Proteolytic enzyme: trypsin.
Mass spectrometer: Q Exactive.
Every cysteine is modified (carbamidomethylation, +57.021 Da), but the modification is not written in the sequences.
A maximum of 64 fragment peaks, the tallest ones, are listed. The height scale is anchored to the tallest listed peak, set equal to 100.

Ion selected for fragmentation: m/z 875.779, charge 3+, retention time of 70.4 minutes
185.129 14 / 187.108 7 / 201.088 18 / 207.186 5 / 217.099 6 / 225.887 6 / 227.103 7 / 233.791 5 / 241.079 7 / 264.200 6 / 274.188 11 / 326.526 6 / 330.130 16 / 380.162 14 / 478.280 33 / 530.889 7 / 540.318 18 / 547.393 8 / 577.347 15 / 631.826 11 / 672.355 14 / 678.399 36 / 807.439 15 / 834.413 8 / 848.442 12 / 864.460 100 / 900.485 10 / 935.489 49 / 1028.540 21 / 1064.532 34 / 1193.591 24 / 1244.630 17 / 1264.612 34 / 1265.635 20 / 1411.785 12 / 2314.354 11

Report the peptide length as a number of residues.
Residue count: 24.

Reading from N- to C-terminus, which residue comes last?
R, that is, arginine.

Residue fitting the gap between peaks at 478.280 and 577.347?
Between the peaks lies a gap of 99.067, matching valine (V), for which the residue mass is 99.068.

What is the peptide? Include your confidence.
IALQNPEVYFSVAEEAGETVGFVR (0.99)

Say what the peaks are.
y8 = 864.460; y9 = 935.489; y6 = 678.399; y10 = 1064.532; y12 = 1264.612; y4 = 478.280; y11 = 1193.591; b9 = 1028.540; int(AE) = 201.088; b5 = 540.318; b11-H2O = 1244.630; int(AEE) = 330.130; y7 = 807.439; y5 = 577.347; b2 = 185.129; b8-NH3 = 848.442; y2 = 274.188; int(SV) = 187.108; int(PE) = 227.103